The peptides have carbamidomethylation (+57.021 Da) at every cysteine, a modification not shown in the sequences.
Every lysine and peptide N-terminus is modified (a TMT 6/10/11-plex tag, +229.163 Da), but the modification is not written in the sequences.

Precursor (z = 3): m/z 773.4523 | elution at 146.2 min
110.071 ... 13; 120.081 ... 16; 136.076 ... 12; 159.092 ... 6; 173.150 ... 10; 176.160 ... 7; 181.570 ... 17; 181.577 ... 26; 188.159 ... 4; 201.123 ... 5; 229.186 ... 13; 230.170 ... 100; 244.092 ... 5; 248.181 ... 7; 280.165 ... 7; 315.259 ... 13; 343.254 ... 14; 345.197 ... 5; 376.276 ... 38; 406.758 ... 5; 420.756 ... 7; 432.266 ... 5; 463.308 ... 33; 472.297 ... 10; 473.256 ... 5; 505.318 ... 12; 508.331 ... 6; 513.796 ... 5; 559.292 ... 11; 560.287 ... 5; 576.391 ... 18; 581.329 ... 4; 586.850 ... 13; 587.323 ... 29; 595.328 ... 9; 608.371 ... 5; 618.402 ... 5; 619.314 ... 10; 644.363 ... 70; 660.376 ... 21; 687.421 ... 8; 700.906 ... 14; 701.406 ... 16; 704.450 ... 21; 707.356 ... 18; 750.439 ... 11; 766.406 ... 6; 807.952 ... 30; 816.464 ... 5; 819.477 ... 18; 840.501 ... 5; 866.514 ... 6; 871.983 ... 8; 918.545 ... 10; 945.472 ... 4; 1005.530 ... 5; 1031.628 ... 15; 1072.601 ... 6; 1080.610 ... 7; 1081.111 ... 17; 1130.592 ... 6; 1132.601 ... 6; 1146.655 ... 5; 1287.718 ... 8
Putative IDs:
  LEDKVEDLVDQLSK - confident, 99%
Formula: C94[13C]12H179N20[15N]3O33 | Explained intensity: 60% | Backbone bonds with an ion: 11 of 13 | Organism: Mus musculus | Measured neutral mass: 2317.335 Da
What each peak is:
ion	m/z
y1	376.276
y2	463.308
y3	576.391
y4	704.450
y5	819.477
y6	918.545
y7	1031.628
y8	1146.655
y11 2+	866.514
b1	343.254
b2	472.297
b3	587.323
b6 2+	586.850
b7	1287.718
b7 2+	644.363
b8 2+	700.906
b9 2+	750.439
b10 2+	807.952
b11 2+	871.983
y4-NH3	687.421
a1	315.259
int. LS	201.123
int. DQ	244.092
int. EDKV	701.406
intact tag	230.170

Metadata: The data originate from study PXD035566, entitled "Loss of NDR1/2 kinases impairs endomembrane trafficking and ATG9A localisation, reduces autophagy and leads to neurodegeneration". In terms of species, the sample is from Mus musculus. Digestion was done with trypsin. MS/MS on Orbitrap Eclipse, fragmentation by HCD.